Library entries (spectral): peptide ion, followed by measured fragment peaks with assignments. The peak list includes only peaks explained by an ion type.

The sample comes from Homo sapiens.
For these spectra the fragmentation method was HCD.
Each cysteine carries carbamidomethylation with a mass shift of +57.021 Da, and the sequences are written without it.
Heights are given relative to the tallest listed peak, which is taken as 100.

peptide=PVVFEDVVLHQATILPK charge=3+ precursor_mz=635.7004
101.072	11	Q immonium
102.056	17	E immonium
110.072	19	H immonium
120.081	40	F immonium
129.102	27	y1-18
130.087	12	y1-17
147.113	33	y1
169.134	100	a2
197.129	76	b2
215.139	7	int. TI
226.155	12	y2-18
244.165	75	y2
277.118	8	int. FE
296.197	17	b3
357.248	10	y3
392.145	7	int. FED
491.212	10	int. VFED
709.384	12	b13-18(2+)
709.872	8	b13-17(2+)
718.381	8	b13(2+)
770.475	7	y7
805.454	18	y14(2+)
854.981	24	y15(2+)
907.535	15	y8
1020.625	12	y9
1119.682	8	y10
Estimated probability: 0.99

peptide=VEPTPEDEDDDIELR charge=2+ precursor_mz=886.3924
181.097	4	int. PT-18
199.107	28	int. PT
201.123	11	a2
209.091	2	int. EP-18
227.102	6	int. EP
229.118	13	b2
288.202	7	y2
342.129	3	int. PED
417.245	3	y3
427.218	3	b4
530.328	6	y4
645.356	4	y5
664.284	3	y11-18(2+)
673.289	100	y11(2+)
723.812	9	y12(2+)
750.325	2	b7-18
760.380	5	y6
763.334	7	y13-18(2+)
772.339	41	y13(2+)
875.407	6	y7
1004.452	7	y8
1119.476	14	y9
1248.515	5	y10
1345.572	58	y11
1446.615	4	y12
1543.670	13	y13
Estimated probability: 0.99

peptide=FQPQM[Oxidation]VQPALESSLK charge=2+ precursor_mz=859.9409
120.081	71	F immonium
129.102	9	y1-18
130.086	5	y1-17
147.112	9	y1
198.123	13	int. QP-28
226.118	56	int. QP
247.111	5	int. M[Oxidation]V
259.107	14	b2-17
260.196	7	y2
276.134	24	b2
347.228	5	y3
373.153	47	int. PQM[Oxidation]
375.169	8	int. QM[Oxidation]V
411.224	11	int. PALE
434.260	21	y4
472.221	13	int. PQM[Oxidation]V
563.304	10	y5
600.280	18	int. PQM[Oxidation]VQ
664.846	5	y12-18(2+)
676.387	7	y6
690.378	7	y13-64(2+)
722.377	20	y13(2+)
844.477	100	y8
954.520	7	y9-18
955.511	16	y9-17
972.535	19	y9
1071.604	22	y10
1154.635	14	y11-64
1218.631	12	y11
1379.759	11	y13-64
Estimated probability: 0.99